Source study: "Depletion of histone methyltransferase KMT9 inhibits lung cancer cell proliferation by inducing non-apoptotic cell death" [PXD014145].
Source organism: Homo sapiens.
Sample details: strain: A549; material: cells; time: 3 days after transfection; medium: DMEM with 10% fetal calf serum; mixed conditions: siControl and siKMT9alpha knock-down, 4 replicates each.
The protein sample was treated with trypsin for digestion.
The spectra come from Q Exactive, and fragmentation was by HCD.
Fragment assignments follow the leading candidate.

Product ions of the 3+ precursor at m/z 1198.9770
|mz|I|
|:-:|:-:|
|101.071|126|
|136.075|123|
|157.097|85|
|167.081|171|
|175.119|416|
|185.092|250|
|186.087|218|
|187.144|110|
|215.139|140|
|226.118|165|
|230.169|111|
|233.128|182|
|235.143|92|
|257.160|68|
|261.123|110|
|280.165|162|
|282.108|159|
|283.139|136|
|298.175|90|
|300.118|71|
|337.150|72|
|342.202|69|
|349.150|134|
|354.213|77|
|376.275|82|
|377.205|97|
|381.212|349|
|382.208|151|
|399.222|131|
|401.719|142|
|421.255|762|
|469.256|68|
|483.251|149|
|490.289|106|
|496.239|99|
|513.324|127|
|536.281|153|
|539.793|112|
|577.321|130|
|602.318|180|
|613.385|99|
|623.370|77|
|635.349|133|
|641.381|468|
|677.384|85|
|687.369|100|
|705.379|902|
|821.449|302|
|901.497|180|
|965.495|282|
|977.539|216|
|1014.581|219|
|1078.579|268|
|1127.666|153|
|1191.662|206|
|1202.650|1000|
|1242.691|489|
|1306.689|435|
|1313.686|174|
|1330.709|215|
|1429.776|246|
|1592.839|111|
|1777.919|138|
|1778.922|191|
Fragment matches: y1 175.12, y3 421.26, y4 536.28, y5 635.35, y7 821.45, y9 977.54, y11 1202.65, y12 1330.71, y13 1429.78, y14 1592.84, y16 1777.92, b1 377.21, b2 490.29, b3 577.32, b4 705.38, b6 965.50, b7 1078.58, b8 1191.66, b9 1306.69, y2-17 257.16, y12-17 1313.69, b3-64 513.32, b4-64 641.38, b4-18 687.37, b6-64 901.50, b7-64 1014.58, b8-64 1127.67, b9-64 1242.69, a4 677.38, int(GV) 157.10, int(PS-18) 167.08, int(PS) 185.09, int(GQ) 186.09, int(IT-28) 187.14, int(IT) 215.14, int(QP) 226.12, int(PY-28) 233.13, int(PY) 261.12, int(PSI-18) 280.17, int(DPS-18) 282.11, int(PQG) 283.14, int(PSI) 298.18, int(DPS) 300.12, int(LLD) 342.20, int(GQY) 349.15, int(PQGV) 382.21, int(PSIT) 399.22, int(PYLLD) 602.32, imm Q 101.07, imm Y 136.08, whole tag 230.17, y16 isotope 1778.92
Putative peptide: (tmt)-M(ox)LSQPYLLDPSITLGQYVQPQGVSVVDFVR (99%)
Molecular formula: C161[13C]4H261N38[15N]O48S | Theoretical neutral mass: 3593.9006 Da | Error: +2.4 ppm | Intensity explained: 89% | Taxon: Homo sapiens | Neutral mass: 3593.909 Da | Order taken from the database: P5-Y6, P10-L14, G15-Q16, P20-Q21, G22-V23, S24-V25, F28-V29